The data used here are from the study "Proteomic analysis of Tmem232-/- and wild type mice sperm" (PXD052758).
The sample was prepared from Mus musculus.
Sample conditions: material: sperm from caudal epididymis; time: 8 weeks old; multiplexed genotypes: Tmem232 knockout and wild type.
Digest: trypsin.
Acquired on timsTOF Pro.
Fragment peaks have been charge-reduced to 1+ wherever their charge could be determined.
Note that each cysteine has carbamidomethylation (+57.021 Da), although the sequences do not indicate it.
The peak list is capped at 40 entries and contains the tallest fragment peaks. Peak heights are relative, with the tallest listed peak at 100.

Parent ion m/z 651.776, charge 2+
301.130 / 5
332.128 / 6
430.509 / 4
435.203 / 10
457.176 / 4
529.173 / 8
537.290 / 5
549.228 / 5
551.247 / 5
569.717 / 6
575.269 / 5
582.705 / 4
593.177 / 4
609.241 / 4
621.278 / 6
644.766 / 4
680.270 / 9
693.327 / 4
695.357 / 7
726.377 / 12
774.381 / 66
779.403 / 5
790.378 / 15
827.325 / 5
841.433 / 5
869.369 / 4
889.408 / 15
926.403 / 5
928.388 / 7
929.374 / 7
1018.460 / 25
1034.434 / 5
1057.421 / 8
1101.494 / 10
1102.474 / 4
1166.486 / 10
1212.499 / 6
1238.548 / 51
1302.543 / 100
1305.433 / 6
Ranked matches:
  HM(+15.99)EDPLEMER	strong, 90%
PTMs: oxidation on M2 | Elemental formula: C52H83N15O20S2 | Calculated mass: 1301.5380 Da | Backbone bonds with an ion: 4 of 9
Labelled peaks:
y3	435.20
b4	529.17
y6	774.38
y7	889.41
y8	1018.46
y9-64	1101.49
p	1302.54